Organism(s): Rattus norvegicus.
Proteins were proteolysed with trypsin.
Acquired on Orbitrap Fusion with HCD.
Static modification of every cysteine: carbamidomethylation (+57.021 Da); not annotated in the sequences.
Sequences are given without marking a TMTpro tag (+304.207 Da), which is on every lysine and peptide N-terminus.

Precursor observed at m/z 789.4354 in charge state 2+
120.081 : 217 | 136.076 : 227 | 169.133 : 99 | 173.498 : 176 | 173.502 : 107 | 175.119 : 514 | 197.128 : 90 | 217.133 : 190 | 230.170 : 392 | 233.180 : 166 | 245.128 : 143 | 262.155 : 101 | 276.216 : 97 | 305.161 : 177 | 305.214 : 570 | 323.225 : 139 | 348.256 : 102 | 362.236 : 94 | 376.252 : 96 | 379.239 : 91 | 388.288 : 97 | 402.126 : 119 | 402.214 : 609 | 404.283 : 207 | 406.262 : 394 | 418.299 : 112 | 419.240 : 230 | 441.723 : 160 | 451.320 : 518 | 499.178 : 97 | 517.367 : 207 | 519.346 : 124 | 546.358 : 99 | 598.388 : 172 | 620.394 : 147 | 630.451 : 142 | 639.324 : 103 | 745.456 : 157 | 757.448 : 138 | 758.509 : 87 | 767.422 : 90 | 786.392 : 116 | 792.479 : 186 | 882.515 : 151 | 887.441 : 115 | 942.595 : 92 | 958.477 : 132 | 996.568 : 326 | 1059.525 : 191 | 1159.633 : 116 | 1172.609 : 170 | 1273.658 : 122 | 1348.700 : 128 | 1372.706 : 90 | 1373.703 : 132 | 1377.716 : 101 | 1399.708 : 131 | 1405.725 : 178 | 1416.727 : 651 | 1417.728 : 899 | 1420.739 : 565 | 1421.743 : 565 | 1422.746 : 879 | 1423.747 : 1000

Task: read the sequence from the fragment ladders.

Since the precursor at m/z 789.4354 has charge 2+, its neutral mass is 1576.856 Da.

The y-ion series, read from the C-terminus, with a start of 19.018 (water plus a proton):
y1 175.119: +156.101 = R
y3 419.240: +244.121 = possibly F + P, or L/I + M
y5 639.324: +220.084 = possibly G + Y
y6 786.392: +147.068 = F
y7 887.441: +101.049 = T
y8 958.477: +71.036 = A
y9 1059.525: +101.048 = T
y10 1172.609: +113.084 = L/I
Spacing between the final y ion and MH+: 405.25 = T with the terminal +304.21

From a start of one proton (1.007), the b ions read from the N-terminal end:
b1 406.262: +405.255 = T with the terminal +304.21
b2 519.346: +113.084 = L/I
b3 620.394: +101.048 = T
b5 792.479: +172.085 = possibly A + T
b7 996.568: +204.089 = possibly F + G
b8 1159.633: +163.065 = Y
Last b ion to whole peptide (MH+, less water): 400.22 = an unread stretch

Given the precursor mass, the b ion at 996.568 and the y ion at 639.324 break bonds that are 57.02 apart: G

Reading, N- to C-terminus: TLTATFGY{244.121}R (unresolved stretches are given as masses). Read L as L or I.

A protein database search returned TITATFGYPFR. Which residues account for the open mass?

The gap of 244.121 is PF, calculated 244.121.
Peptide mass: 1576.857 Da (calculated).

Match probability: 99%
Peak annotations: immonium F = 120.081, immonium Y = 136.076, y1 = 175.119, y2-NH3 = 305.161, tag ion = 305.214, y3-NH3 = 402.214, b1 = 406.262, y3 = 419.240, b2 = 519.346, b3 = 620.394, y5 = 639.324, y6 = 786.392, b5 = 792.479, y7 = 887.441, y8 = 958.477, b7 = 996.568, y9 = 1059.525, b8 = 1159.633, y10 = 1172.609